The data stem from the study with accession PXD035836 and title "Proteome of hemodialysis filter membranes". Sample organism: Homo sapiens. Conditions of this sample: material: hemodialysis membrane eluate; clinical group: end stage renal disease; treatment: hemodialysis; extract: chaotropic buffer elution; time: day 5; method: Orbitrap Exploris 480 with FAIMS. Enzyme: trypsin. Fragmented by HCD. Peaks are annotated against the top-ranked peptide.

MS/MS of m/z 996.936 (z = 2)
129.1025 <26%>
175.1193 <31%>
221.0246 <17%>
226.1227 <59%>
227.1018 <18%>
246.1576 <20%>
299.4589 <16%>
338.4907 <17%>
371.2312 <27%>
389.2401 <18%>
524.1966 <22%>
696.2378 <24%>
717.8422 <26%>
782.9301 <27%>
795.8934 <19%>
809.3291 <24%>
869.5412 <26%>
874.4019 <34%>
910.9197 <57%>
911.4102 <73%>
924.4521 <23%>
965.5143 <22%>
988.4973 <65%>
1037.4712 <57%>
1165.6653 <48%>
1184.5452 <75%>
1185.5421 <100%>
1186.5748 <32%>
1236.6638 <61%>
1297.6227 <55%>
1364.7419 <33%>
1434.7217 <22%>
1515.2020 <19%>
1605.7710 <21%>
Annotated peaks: 175.1193 is y(1) | 246.1576 is y(2) | 874.4019 is y(7) | 1037.4712 is y(8) | 1184.5452 is y(9) | 1297.6227 is y(10) | 717.8422 is y(11)++ | 910.9197 is y(14)++ | 696.2378 is b(6) | 809.3291 is b(7) | 524.1966 is internal-PEC[Carbamidomethyl]H | 1185.5421 is y(9) 13C
Matches:
1. GDPEC[Carbamidomethyl]HLFYNEQQEAR (99%)
Molecular formula: C84H121N25O30S; Calculated monoisotopic mass: 1991.8432 Da; Explained intensity: 43%; Bond coverage: 8 of 15; Order taken from the database: G1-D2, P3-C5, N10-E14
Probably mixed in: ENADSLQASLRPHADELK, charge 2, m/z 997.50; its peaks: 389.2401 is y(3) | 965.5143 is y(8) | 1364.7419 is y(12) | 1605.7710 is b(15)